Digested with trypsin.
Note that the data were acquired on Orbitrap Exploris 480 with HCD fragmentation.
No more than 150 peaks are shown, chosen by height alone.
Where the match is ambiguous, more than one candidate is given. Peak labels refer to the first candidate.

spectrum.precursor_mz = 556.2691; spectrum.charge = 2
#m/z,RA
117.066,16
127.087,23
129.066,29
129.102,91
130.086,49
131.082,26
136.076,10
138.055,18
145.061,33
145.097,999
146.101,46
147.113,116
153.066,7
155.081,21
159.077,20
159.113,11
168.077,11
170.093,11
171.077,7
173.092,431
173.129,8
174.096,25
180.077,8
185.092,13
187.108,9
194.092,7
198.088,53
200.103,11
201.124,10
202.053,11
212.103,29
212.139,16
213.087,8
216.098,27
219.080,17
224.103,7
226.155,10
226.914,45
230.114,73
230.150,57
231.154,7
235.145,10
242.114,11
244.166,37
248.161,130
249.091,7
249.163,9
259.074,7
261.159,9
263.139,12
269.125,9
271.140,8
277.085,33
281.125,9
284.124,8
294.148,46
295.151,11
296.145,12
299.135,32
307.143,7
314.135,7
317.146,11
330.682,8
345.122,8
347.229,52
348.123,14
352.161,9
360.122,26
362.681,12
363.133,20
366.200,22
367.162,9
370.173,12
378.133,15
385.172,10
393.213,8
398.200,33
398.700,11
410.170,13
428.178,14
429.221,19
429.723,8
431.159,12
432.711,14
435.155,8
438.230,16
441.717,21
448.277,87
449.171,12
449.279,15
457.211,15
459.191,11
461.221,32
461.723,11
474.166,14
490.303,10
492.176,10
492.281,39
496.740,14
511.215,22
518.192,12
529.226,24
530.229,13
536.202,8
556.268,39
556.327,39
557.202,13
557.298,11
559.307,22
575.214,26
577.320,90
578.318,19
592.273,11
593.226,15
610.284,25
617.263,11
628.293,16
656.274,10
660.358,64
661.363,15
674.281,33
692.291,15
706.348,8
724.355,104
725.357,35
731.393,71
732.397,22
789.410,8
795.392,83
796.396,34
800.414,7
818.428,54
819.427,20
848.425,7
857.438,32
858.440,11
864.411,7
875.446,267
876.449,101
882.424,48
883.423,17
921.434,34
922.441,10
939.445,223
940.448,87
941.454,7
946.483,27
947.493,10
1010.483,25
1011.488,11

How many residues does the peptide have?
Its length is 11 residues.

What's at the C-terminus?
Lysine (K)

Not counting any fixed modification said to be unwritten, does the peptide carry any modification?
Yes, namely oxidation on M6.

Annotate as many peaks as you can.
147.11 -> y1 +K, 248.16 -> y2 +T, 347.23 -> y3 +V, 448.28 -> y4 +T, 577.32 -> y5 +E, 724.36 -> y6 +M[Oxidation], 362.68 -> y6++, 795.39 -> y7 +A, 398.20 -> y7++, 882.42 -> y8 +S, 441.72 -> y8++, 939.45 -> y9 +G, 1010.48 -> y10 +A, 173.09 -> b2 +TA, 230.11 -> b3 +G, 317.15 -> b4 +S, 129.10 -> y1-H2O, 130.09 -> y1-NH3, 230.15 -> y2-H2O, 559.31 -> y5-H2O, 660.36 -> y6-CH4SO, 706.35 -> y6-H2O, 330.68 -> y6-CH4SO++, 731.39 -> y7-CH4SO, 366.20 -> y7-CH4SO++, 818.43 -> y8-CH4SO, 864.41 -> y8-H2O, 432.71 -> y8-H2O++, 875.45 -> y9-CH4SO, 921.43 -> y9-H2O, 461.22 -> y9-H2O++, 946.48 -> y10-CH4SO, 496.74 -> y10-H2O++, 155.08 -> b2-H2O, 212.10 -> b3-H2O, 299.14 -> b4-H2O, 370.17 -> b5-H2O, 145.10 -> a2, 556.27 -> p++, 117.07 -> int(GS-CO), 129.07 -> int(AG), 131.08 -> int(SA-CO), 145.06 -> int(GS), 159.08 -> int(SA), 173.13 -> int(TV-CO), 198.09 -> int(AGS-H2O), 201.12 -> int(TV), 216.10 -> int(AGS), 219.08 -> int(AM[Oxidation]), 249.09 -> int(M[Oxidation]E-CO), 259.07 -> int(M[Oxidation]E-H2O), 277.09 -> int(M[Oxidation]E), 348.12 -> int(AM[Oxidation]E), 360.12 -> int(M[Oxidation]ET-H2O), 363.13 -> int(GSAM[Oxidation]), 378.13 -> int(M[Oxidation]ET), 435.16 -> int(SAM[Oxidation]E), 449.17 -> int(AM[Oxidation]ET), 146.10 -> a2 13C, 174.10 -> b2 13C, 231.15 -> y2-H2O 13C, 249.16 -> y2 13C, 398.70 -> y7++ 13C, 449.28 -> y4 13C, 461.72 -> y9-H2O++ 13C, 578.32 -> y5 13C, 661.36 -> y6-CH4SO 13C, 725.36 -> y6 13C, 732.40 -> y7-CH4SO 13C, 796.40 -> y7 13C, 819.43 -> y8-CH4SO 13C, 876.45 -> y9-CH4SO 13C, 883.42 -> y8 13C, 922.44 -> y9-H2O 13C, 940.45 -> y9 13C, 941.45 -> y9 13C2, 947.49 -> y10-CH4SO 13C, 1011.49 -> y10 13C

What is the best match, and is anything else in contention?
TAGSAM[Oxidation]ETVTK
Chance of being right: 0.99
Other possibilities: none

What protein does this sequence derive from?
Synaptotagmin (Q25393), residues 32 to 42 (shared; other genes: 2).

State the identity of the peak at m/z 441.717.
Peak at m/z 441.717, assigned y8++: the last 8 residues (SAMETVTK), charge 2+.

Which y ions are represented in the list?
y1, y2, y3, y4, y5, y6, y7, y8, y9 and y10.